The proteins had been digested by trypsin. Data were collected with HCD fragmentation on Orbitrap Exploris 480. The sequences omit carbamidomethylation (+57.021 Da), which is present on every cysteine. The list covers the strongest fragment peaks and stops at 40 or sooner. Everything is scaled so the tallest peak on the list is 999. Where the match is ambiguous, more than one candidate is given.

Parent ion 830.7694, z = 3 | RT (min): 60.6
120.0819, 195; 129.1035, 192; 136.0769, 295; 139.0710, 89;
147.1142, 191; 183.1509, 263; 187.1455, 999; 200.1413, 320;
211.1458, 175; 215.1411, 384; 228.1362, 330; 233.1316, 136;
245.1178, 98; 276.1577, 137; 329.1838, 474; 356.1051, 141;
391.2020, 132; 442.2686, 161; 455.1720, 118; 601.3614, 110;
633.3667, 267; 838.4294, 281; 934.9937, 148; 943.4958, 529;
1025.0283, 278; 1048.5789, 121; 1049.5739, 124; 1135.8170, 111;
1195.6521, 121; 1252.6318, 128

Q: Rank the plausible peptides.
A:
- TINLYPLTN[+0.9840]YTFGTKEPLFEK [very likely]

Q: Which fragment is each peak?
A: imm. F 120.0819; y(1)-H2O+ 129.1035; imm. Y 136.0769; y(1)+ 147.1142; internal PL-CO 183.1509; a(2)+ 187.1455; internal IN-CO 200.1413; internal PL 211.1458; b(2)+ 215.1411; internal IN 228.1362; y(2)+ 276.1577; b(3)+ 329.1838; internal NLY 391.2020; b(4)+ 442.2686; y(5)+ 633.3667; y(14)++ 838.4294; y(16)-NH3++ 934.9937; y(16)++ 943.4958; y(17)++ 1025.0283; y(9)+ 1048.5789; y(9)+ isotope 1049.5739; y(10)+ 1195.6521

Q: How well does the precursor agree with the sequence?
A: The calculated m/z equals 830.7649; accordingly, the error equals +5.4 ppm.

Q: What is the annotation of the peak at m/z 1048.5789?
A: Identity of m/z 1048.5789: y(9)+ - the last 9 residues (GTKEPLFEK), charge 1+.

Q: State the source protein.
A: Cleavage and polyadenylation specificity factor subunit 5 (LOC113508922, A0A7E5X3X5), residues 36 to 56.

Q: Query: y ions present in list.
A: y1, y2, y5, y9, y10, y14, y16 and y17.